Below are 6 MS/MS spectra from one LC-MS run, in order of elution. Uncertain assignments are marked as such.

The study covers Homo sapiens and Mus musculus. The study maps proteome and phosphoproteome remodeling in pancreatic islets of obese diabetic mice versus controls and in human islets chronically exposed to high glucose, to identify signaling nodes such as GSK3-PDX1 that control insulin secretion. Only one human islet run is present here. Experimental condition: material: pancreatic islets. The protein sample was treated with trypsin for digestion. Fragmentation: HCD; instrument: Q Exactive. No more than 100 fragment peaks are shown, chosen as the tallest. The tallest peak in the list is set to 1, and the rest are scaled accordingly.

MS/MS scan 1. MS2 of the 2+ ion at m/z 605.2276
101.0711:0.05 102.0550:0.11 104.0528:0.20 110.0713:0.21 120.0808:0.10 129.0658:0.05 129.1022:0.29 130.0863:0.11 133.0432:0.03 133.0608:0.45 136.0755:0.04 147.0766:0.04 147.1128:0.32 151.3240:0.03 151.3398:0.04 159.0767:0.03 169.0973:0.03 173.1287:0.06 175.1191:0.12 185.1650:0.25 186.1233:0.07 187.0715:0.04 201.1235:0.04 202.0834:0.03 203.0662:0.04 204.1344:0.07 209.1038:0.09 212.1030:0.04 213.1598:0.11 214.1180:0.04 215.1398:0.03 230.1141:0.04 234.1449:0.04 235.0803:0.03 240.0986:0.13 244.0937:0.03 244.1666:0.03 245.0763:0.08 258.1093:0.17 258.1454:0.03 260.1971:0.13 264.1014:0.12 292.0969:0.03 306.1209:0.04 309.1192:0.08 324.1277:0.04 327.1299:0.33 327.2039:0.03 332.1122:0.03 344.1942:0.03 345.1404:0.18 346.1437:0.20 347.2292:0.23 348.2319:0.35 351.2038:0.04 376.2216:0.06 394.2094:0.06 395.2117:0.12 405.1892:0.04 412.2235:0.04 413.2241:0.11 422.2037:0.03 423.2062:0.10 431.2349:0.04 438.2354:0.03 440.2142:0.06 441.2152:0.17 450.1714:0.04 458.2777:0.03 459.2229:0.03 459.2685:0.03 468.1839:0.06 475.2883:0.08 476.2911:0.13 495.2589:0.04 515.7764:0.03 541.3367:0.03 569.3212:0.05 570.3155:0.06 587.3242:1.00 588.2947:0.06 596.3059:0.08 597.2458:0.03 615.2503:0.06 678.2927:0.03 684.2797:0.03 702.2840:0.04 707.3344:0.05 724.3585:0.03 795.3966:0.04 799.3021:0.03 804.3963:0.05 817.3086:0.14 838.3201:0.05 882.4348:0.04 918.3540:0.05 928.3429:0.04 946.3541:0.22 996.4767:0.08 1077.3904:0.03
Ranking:
  HADGSFSDEMN 0.99
Formula: C48H68N14O21S; Error: +0.2 ppm; Backbone bonds with an ion: 8 of 10; Specificity: one end was not made by the enzyme
Peaks accounted for:
- 102.0550: E immonium
- 104.0528: M immonium
- 110.0713: H immonium
- 120.0808: F immonium
- 133.0608: y_1
- 209.1038: b_2
- 244.0937: internal ADG
- 264.1014: y_2
- 306.1209: b_3-H2O
- 324.1277: b_3
- 450.1714: b_5-H2O
- 468.1839: b_5
- 597.2458: b_6-H2O
- 615.2503: b_6
- 684.2797: b_7-H2O
- 702.2840: b_7
- 799.3021: b_8-H2O
- 817.3086: b_8
- 918.3540: a_9
- 928.3429: b_9-H2O
- 946.3541: b_9
- 1077.3904: b_10

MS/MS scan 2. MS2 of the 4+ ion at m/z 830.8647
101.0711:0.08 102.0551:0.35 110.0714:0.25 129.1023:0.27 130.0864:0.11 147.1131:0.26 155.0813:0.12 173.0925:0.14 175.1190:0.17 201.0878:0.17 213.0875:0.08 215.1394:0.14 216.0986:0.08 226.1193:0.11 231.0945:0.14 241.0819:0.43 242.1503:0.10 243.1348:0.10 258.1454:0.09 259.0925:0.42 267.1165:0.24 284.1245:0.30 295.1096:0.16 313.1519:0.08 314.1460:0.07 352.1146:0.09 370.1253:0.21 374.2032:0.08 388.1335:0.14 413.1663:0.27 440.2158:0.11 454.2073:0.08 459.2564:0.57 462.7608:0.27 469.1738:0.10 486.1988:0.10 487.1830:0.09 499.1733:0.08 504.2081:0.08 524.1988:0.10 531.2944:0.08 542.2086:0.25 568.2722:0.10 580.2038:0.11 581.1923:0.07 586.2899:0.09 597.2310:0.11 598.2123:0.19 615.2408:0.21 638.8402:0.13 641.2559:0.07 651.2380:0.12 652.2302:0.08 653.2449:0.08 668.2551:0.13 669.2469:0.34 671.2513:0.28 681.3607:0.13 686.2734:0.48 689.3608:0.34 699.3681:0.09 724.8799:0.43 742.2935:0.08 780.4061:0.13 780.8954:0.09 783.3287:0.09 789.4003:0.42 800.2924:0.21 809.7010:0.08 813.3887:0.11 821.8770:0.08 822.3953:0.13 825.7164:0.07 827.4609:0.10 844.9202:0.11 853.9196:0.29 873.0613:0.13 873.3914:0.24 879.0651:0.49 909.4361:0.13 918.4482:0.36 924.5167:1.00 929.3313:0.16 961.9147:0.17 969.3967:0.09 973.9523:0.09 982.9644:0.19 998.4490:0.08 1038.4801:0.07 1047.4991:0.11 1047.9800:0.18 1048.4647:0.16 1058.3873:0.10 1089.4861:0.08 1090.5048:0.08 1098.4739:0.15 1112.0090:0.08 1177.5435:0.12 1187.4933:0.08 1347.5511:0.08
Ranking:
  AEGN[Deamidated]NQAPGEEEEEEEEATNTHPPASLPSQK 0.50
  AEGNN[Deamidated]QAPGEEEEEEEEATNTHPPASLPSQK 0.30
  AEGNNQ[Deamidated]APGEEEEEEEEATNTHPPASLPSQK 0.15
The fragments leave the site open.
Peaks accounted for under the best match:
- 101.0711: Q immonium
- 102.0551: E immonium
- 110.0714: H immonium
- 129.1023: y_1-H2O
- 130.0864: y_1-NH3
- 147.1131: y_1
- 155.0813: internal PG
- 173.0925: a_2
- 201.0878: b_2
- 216.0986: internal TN
- 226.1193: internal APG
- 241.0819: internal EE-H2O
- 258.1454: y_2-NH3
- 259.0925: internal EE
- 284.1245: internal PGE
- 313.1519: internal PSQ
- 314.1460: internal NQA
- 370.1253: internal EEE-H2O
- 388.1335: internal EEE
- 413.1663: internal PGEE
- 454.2073: internal TNTH
- 459.2564: y_4
- 462.7608: y_9^2
- 469.1738: b_5-H2O
- 487.1830: b_5
- 531.2944: y_10^2
- 542.2086: internal PGEEE
- 597.2310: b_6-H2O
- 598.2123: b_6-NH3
- 615.2408: b_6
- 638.8402: y_12^2
- 668.2551: b_7-H2O
- 669.2469: b_7-NH3
- 671.2513: internal PGEEEE
- 686.2734: b_7
- 689.3608: y_13^2
- 724.8799: y_14^2
- 780.4061: y_15-H2O^2
- 780.8954: y_15-NH3^2
- 783.3287: b_8
- 789.4003: y_15^2
- 827.4609: y_8
- 844.9202: y_16-H2O^2
- 853.9196: y_16^2
- 879.0651: y_24^3
- 909.4361: y_17-H2O^2
- 918.4482: y_17^2
- 924.5167: y_9
- 969.3967: b_10
- 973.9523: y_18-H2O^2
- 982.9644: y_18^2
- 1038.4801: y_19-H2O^2
- 1047.4991: y_19^2
- 1112.0090: y_20^2

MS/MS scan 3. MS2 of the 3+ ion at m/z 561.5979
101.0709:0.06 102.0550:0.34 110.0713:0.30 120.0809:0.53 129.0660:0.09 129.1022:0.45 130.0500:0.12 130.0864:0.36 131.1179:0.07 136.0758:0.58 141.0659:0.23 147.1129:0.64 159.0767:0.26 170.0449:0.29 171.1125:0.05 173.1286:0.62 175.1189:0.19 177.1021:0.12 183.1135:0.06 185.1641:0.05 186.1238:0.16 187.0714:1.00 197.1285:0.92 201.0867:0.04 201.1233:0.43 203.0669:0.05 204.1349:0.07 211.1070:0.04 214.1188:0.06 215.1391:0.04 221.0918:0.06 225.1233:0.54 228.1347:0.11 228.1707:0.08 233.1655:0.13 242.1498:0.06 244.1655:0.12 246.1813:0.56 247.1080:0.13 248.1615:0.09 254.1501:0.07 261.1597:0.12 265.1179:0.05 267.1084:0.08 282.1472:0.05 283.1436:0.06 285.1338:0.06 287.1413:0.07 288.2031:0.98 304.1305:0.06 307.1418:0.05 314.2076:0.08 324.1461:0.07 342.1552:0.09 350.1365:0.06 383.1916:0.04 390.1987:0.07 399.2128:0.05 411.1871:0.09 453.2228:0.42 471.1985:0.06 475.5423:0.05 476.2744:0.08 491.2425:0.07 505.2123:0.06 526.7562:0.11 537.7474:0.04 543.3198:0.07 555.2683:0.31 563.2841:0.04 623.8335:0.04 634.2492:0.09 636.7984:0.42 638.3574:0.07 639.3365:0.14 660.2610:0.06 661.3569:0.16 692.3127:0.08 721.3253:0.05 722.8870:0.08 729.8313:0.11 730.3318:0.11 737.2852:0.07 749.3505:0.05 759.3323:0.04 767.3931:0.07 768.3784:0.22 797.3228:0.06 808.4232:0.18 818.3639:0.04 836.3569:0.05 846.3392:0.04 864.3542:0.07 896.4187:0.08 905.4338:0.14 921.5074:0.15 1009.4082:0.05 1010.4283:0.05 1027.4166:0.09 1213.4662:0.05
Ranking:
  E[Dehydrated]LGEYGFHEYTEVK 0.50
  ELGE[Dehydrated]YGFHEYTEVK 0.40
The fragments leave the site open.
Peaks accounted for under the best match:
- 102.0550: E immonium
- 110.0713: H immonium
- 120.0809: F immonium
- 129.1022: y_1-H2O
- 130.0864: y_1-NH3
- 136.0758: Y immonium
- 147.1129: y_1
- 159.0767: internal GE-CO
- 171.1125: internal LG
- 187.0714: internal GE
- 197.1285: a_2
- 221.0918: internal YG
- 225.1233: b_2
- 228.1707: y_2-H2O
- 246.1813: y_2
- 247.1080: internal YT-H2O
- 254.1501: a_3
- 265.1179: internal YT
- 267.1084: internal HE
- 282.1472: b_3
- 285.1338: internal FH
- 342.1552: internal GFH
- 350.1365: internal GEY
- 383.1916: a_4
- 411.1871: b_4
- 453.2228: y_7^2
- 471.1985: internal GFHE
- 476.2744: y_4
- 526.7562: y_8^2
- 555.2683: y_9^2
- 636.7984: y_10^2
- 639.3365: y_5
- 692.3127: y_11-H2O^2
- 729.8313: y_12^2
- 730.3318: y_12^2 iso1
- 768.3784: y_6
- 905.4338: y_7

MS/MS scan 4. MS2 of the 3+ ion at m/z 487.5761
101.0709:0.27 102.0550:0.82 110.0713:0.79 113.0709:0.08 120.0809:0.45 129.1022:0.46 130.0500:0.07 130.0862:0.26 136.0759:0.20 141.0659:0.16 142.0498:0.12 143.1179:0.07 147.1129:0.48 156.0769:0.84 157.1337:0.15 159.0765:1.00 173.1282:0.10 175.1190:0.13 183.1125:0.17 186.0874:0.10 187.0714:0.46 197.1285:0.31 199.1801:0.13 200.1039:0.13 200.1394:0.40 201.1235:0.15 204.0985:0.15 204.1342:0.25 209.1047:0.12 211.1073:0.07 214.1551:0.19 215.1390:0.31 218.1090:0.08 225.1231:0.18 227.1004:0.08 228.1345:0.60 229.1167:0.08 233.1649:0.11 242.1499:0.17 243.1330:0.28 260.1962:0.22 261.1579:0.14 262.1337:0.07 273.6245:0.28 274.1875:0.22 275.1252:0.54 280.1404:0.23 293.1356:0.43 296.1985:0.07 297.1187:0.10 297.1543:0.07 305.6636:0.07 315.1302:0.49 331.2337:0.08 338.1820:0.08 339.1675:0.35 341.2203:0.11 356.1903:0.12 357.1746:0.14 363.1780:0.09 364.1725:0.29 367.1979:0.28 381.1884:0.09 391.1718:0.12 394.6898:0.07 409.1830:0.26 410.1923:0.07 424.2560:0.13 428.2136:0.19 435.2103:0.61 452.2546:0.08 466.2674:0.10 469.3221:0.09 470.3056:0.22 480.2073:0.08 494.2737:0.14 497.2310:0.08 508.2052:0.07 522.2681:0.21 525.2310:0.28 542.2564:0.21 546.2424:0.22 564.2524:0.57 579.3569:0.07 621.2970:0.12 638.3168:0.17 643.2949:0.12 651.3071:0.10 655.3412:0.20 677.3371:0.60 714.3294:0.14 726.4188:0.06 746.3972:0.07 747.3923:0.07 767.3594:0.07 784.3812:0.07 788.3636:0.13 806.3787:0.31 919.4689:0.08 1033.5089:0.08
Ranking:
  N[Deamidated]AQLNIELEAAHH 0.95
Formula: C62H97N19O22; Error: +0.6 ppm; Backbone bonds with an ion: 11 of 12
Peaks accounted for:
- 101.0709: Q immonium
- 102.0550: E immonium
- 110.0713: H immonium
- 156.0769: y_1
- 159.0765: a_2
- 187.0714: b_2
- 200.1039: internal AQ
- 200.1394: internal LN-CO
- 209.1047: internal AH
- 214.1551: internal QL-CO
- 215.1390: internal IE-CO
- 218.1090: y_4^2
- 225.1231: internal IE-H2O
- 228.1345: internal LN
- 242.1499: internal QL
- 243.1330: internal IE
- 273.6245: y_5-H2O^2
- 275.1252: y_2-H2O
- 280.1404: internal AAH
- 293.1356: y_2
- 297.1187: b_3-H2O
- 315.1302: b_3
- 339.1675: internal NIE-H2O
- 341.2203: internal LNI
- 356.1903: internal QLN
- 357.1746: internal NIE
- 364.1725: y_3
- 394.6898: y_7-H2O^2
- 409.1830: internal EAAH
- 428.2136: b_4
- 435.2103: y_4
- 525.2310: b_5-NH3
- 542.2564: b_5
- 546.2424: y_5-H2O
- 564.2524: y_5
- 638.3168: b_6-NH3
- 655.3412: b_6
- 677.3371: y_6
- 767.3594: b_7-NH3
- 784.3812: b_7
- 788.3636: y_7-H2O
- 806.3787: y_7
- 919.4689: y_8
- 1033.5089: y_9

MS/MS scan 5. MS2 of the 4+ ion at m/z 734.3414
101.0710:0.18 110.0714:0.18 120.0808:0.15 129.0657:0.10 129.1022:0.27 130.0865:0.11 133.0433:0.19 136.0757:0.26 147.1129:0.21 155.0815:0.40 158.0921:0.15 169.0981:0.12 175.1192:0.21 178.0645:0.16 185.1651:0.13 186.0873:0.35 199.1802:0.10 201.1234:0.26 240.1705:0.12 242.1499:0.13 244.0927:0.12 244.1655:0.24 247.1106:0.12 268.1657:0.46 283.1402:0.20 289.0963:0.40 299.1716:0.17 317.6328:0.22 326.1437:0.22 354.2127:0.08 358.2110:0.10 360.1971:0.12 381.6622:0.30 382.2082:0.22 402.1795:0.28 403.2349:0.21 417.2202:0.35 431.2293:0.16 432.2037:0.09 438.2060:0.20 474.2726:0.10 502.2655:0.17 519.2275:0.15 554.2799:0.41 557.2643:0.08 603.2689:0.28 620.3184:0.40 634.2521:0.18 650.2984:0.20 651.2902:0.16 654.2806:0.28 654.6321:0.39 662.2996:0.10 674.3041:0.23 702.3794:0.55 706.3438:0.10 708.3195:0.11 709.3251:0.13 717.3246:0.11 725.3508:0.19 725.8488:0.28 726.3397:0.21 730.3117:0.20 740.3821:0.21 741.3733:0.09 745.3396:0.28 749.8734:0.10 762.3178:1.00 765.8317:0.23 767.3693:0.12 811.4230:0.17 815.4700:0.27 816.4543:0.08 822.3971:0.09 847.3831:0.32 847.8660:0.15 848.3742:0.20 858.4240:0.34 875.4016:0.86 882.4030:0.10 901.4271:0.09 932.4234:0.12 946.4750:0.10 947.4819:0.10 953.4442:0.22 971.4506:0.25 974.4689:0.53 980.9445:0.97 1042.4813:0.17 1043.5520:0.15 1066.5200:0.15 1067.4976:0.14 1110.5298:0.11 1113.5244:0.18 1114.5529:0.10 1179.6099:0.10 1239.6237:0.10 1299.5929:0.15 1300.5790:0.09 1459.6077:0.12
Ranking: no peptide assigned

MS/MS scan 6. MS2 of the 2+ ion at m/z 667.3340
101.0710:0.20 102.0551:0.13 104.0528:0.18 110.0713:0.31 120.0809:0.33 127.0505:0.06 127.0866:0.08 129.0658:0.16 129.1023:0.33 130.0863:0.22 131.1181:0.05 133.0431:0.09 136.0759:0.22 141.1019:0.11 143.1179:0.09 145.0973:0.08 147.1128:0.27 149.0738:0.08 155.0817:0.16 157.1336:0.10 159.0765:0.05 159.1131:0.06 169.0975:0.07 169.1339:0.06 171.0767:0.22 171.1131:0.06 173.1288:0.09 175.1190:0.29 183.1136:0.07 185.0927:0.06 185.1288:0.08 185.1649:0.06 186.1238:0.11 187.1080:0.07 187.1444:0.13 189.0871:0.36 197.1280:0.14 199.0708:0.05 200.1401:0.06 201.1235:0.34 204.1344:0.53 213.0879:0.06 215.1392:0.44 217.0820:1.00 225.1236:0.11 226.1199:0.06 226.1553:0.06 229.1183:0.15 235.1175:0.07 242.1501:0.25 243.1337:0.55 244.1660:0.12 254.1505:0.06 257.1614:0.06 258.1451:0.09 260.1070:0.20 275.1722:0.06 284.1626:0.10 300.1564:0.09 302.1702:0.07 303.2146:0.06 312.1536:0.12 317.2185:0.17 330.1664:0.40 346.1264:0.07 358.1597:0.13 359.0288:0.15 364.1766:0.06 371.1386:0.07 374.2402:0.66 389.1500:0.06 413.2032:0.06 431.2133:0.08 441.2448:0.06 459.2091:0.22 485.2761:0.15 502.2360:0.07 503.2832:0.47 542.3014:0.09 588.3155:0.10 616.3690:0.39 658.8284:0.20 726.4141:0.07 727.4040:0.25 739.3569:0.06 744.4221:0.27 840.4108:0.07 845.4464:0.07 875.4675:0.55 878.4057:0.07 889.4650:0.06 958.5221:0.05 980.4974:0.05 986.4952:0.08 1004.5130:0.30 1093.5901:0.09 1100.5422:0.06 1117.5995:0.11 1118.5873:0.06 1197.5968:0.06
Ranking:
  TDLEMQIE[Carbamidomethyl]GLK 0.15
  TDLEMQIEGLK[Carbamidomethyl] 0.15
The fragments leave the site open.
Peaks accounted for under the best match:
- 101.0710: Q immonium
- 102.0551: E immonium
- 104.0528: M immonium
- 129.1023: y_1-H2O
- 130.0863: y_1-NH3
- 147.1128: y_1
- 189.0871: a_2
- 199.0708: b_2-H2O
- 217.0820: b_2
- 302.1702: a_3
- 312.1536: b_3-H2O
- 317.2185: y_3
- 330.1664: b_3
- 358.1597: internal DLE
- 371.1386: internal EMQ-H2O
- 389.1500: internal EMQ
- 431.2133: a_4
- 459.2091: b_4
- 485.2761: y_4-H2O
- 502.2360: internal LEMQ
- 503.2832: y_4
- 616.3690: y_5
- 658.8284: precursor-NH3^2
- 726.4141: y_6-H2O
- 727.4040: y_6-NH3
- 744.4221: y_6
- 875.4675: y_7
- 986.4952: y_8-H2O
- 1004.5130: y_8
- 1117.5995: y_9